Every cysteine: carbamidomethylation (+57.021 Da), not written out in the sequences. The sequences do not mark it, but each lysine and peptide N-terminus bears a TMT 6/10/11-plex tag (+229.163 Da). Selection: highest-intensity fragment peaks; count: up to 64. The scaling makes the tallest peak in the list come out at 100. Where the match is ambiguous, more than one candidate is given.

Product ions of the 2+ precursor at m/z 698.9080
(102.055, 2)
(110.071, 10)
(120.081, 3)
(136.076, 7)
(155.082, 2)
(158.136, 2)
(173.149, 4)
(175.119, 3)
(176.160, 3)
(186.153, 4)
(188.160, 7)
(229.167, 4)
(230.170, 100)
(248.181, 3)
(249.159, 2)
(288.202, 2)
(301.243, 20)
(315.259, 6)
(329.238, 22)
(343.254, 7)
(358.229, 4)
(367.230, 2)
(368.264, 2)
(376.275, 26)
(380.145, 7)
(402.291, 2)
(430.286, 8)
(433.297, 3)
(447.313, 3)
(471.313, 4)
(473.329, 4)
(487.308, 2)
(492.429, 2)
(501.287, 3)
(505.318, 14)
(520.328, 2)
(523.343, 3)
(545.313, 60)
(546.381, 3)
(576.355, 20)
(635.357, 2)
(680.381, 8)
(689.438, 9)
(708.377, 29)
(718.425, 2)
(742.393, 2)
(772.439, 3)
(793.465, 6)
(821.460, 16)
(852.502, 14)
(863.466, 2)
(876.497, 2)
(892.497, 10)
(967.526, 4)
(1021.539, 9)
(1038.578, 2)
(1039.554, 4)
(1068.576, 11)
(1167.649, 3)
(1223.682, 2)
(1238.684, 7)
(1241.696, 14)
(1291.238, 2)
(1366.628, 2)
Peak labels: y1 +K = 376.275, y2 +E = 505.318, y3 +A = 576.355, y4 +I = 689.438, y5 +Y = 852.502, y6 +D = 967.526, y7 +T = 1068.576, b1 +V = 329.238, b2 +T = 430.286, b3 +D = 545.313, b4 +Y = 708.377, b5 +I = 821.460, b6 +A = 892.497, b7 +E = 1021.539, y2-H2O = 487.308, a1 = 301.243, a2 = 402.291, a4 = 680.381, a5 = 793.465, internal TDY = 380.145, immonium E = 102.055, immonium Y = 136.076, cleaved tag = 230.170
Assignment: VTDYIAEK 0.99
Formula: C58[13C]8H107N11[15N]2O19 | Monoisotopic mass: 1395.8015 Da | Error: -0.1 ppm | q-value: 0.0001 | From protein: Exocyst complex component 7 (EXOC7, Q9UPT5) | Species: Homo sapiens | Precursor neutral mass: 1395.801 Da | Residues whose order the peaks leave open: none

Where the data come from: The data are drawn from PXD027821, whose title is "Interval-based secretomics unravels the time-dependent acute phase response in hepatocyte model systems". In terms of species, the sample is from Homo sapiens. The sample: material: secretome (cell culture supernatant). Peptides were generated by digestion with trypsin. The mass spectrometer used for acquisition was Q Exactive.